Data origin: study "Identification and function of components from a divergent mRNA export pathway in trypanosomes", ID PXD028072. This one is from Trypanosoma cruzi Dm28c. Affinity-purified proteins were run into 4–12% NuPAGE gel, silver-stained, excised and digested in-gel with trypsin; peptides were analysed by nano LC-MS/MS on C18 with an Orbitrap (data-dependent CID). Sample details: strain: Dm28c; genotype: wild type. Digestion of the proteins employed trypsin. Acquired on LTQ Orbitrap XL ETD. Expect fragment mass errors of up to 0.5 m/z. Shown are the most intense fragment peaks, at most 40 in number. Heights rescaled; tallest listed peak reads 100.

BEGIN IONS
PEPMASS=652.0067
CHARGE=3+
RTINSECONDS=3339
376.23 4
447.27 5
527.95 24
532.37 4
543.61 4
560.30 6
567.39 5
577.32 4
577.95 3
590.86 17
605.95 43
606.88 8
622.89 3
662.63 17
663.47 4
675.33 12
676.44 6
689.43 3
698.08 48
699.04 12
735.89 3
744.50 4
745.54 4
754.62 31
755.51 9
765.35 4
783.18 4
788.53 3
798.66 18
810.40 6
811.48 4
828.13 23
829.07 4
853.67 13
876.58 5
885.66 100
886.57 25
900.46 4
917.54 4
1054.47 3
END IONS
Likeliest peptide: ALDM[Oxidation]LAIGVHELGNISER [99%]
Mods: oxidation on M4 | Formula: C83H140N24O28S | Calculated monoisotopic mass: 1952.9990 Da | Mass error: -0.4 ppm | Explained intensity: 70% | Backbone bonds with an ion: 11 of 17 | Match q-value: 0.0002 | Order not shown by the fragments: A1-L2, G13-R18
Peak assignments: 447.27 = b4; 527.95 = y9²⁺; 560.30 = b5; 577.32 = y10²⁺; 590.86 = y16³⁺; 605.95 = y11²⁺; 662.63 = y12²⁺; 675.33 = y6; 676.44 = y6 13C; 698.08 = y13²⁺; 744.50 = b7; 754.62 = y14²⁺; 788.53 = y7; 828.13 = y15²⁺; 885.66 = y16²⁺; 917.54 = y8; 1054.47 = y9